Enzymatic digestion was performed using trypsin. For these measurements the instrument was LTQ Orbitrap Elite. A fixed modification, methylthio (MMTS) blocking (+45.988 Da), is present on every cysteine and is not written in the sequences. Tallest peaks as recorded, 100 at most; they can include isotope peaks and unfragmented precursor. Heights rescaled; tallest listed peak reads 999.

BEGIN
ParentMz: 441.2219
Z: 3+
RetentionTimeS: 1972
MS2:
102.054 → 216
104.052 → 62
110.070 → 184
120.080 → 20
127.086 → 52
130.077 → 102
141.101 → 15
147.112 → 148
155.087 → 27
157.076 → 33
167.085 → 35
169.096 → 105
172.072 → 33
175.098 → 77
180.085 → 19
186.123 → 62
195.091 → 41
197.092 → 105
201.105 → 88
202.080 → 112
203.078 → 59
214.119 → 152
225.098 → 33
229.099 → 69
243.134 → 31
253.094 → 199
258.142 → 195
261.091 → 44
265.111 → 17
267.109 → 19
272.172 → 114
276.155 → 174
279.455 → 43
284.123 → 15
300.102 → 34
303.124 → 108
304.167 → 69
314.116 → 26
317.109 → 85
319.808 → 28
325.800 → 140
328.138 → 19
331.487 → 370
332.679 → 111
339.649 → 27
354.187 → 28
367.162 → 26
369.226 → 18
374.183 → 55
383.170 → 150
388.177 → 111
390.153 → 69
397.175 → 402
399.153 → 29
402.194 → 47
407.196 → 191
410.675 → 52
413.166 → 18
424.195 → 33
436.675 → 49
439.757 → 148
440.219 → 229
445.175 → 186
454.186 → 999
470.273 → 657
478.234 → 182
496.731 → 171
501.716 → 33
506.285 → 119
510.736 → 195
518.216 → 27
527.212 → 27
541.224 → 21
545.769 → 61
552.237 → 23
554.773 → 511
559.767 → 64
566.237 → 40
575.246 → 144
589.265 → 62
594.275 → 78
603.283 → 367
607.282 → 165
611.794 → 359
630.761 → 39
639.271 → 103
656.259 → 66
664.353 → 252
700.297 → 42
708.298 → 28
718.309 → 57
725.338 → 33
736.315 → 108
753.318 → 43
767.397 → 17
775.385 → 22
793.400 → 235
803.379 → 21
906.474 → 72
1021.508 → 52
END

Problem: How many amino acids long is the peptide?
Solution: Residue count: 12.

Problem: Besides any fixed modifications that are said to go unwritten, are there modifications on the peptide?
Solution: No reportable modification.

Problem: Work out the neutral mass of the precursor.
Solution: With 1.00728 as the proton mass, (m/z − 1.00728) × 3 = 1320.644 Da.

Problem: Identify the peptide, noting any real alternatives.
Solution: {"VNSDIEGHPTPR": "99%"}

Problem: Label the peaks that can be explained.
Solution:
y2 272.172
y4 470.273
y5^2 304.167
y6 664.353
y6^2 332.679
y7 793.400
y8 906.474
y9 1021.508
y10^2 554.773
y11^2 611.794
b2 214.119
y7-18 775.385
y10-18^2 545.769
y11-17^2 603.283
b2-17 197.092
b3-17 284.123
b4-17 399.153
a2 186.123
int. NSD 317.109
imm E 102.054
imm H 110.070
Probable co-eluting peptide: DHHHEHNIEEAMEK (4+), giving y1 147.112, b2 253.094, y2 276.155, b3 390.153, y3 407.196, y4 478.234, b4 527.212, y6 736.315